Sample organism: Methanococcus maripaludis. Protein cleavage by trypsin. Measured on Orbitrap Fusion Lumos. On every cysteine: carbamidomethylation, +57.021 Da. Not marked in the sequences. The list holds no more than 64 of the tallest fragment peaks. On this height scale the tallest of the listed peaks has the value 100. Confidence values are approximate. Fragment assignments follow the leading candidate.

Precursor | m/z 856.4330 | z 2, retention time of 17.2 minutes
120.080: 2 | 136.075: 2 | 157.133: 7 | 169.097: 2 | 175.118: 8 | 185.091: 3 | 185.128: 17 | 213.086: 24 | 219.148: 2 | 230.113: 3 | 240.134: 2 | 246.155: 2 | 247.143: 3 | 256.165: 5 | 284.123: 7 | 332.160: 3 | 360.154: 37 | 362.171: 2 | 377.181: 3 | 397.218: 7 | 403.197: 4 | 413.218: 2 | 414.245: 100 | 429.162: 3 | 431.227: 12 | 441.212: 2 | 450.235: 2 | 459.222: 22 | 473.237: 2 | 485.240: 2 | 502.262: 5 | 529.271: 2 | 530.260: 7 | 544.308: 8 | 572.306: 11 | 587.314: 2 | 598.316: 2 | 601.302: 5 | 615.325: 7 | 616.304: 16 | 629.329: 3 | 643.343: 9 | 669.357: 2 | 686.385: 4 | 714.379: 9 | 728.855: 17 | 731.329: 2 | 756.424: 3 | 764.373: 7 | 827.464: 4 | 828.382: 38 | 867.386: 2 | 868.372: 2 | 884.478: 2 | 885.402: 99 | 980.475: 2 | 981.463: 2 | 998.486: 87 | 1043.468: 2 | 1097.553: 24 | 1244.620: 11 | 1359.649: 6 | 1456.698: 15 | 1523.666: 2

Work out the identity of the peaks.
- y1, 175.118
- y2, 246.155
- y4, 414.245
- y5, 529.271
- y6, 616.304
- y7, 731.329
- y8, 828.382
- y9, 885.402
- y10, 998.486
- y11, 1097.553
- y12, 1244.620
- y13, 1359.649
- y14, 1456.698
- y14²⁺, 728.855
- y15²⁺, 764.373
- b2, 185.128
- b3, 256.165
- b7, 714.379
- b8, 827.464
- b9, 884.478
- y4-NH3, 397.218
- y9-H2O, 867.386
- y9-NH3, 868.372
- y10-H2O, 980.475
- y10-NH3, 981.463
- b5-H2O, 450.235
- a2, 157.133
- a7, 686.385
- AP internal, 169.097
- PD-CO internal, 185.091
- PD internal, 213.086
- FV-CO internal, 219.148
- AAP internal, 240.134
- FV internal, 247.143
- APD internal, 284.123
- PDF internal, 360.154
- DFV internal, 362.171
- PDFV internal, 459.222
- PDFVL internal, 572.306
- PDFVLG internal, 629.329
- Imm-F, 120.080

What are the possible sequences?
1. LAAPDFVLGPDSDPAAR: 99%

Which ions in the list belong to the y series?
y1, y2, y4, y5, y6, y7, y8, y9, y10, y11, y12, y13, y14 and y15.

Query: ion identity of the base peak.
The peak at m/z 414.245 belongs to y4, i.e. the last 4 residues (PAAR), charge 1+.

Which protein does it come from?
F420-non-reducing hydrogenase large subunit (HNP85_001409, A0A7J9NQH2), residues 111 to 127 (not unique: other genes encoding it, 6).